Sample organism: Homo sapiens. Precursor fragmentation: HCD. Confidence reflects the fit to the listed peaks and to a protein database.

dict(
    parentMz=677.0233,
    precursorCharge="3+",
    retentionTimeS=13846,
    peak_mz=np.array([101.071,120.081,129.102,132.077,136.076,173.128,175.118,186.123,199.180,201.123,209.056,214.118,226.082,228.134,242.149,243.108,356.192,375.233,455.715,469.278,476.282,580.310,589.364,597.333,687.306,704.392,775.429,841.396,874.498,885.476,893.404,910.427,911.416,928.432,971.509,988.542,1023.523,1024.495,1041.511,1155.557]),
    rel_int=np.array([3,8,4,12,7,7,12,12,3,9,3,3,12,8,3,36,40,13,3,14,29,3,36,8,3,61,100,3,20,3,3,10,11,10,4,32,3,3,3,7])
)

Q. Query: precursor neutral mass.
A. (m/z − 1.00728) × 3 = 2028.048 Da.

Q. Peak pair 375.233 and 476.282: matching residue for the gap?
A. Difference 101.049, in line with threonine (T) (residue mass 101.048).

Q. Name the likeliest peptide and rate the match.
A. NQLLQEDSLNVADLTSLR (confidence 99%)

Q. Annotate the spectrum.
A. y1 = 175.118, y3 = 375.233, y4 = 476.282, y5 = 589.364, y6 = 704.392, y7 = 775.429, y8 = 874.498, y9 = 988.542, b2 = 243.108, b3 = 356.192, b4 = 469.278, b5 = 597.333, b7 = 841.396, b8 = 928.432, b9 = 1041.511, b10 = 1155.557, y9-17 = 971.509, y16-17^2+ = 885.476, b2-17 = 226.082, b5-17 = 580.310, b8-18 = 910.427, b8-17 = 911.416, b9-17 = 1024.495, internal SL-28 = 173.128, internal NV-28 = 186.123, internal SL = 201.123, internal NV = 214.118, internal LN = 228.134, internal QL = 242.149, immonium Q = 101.071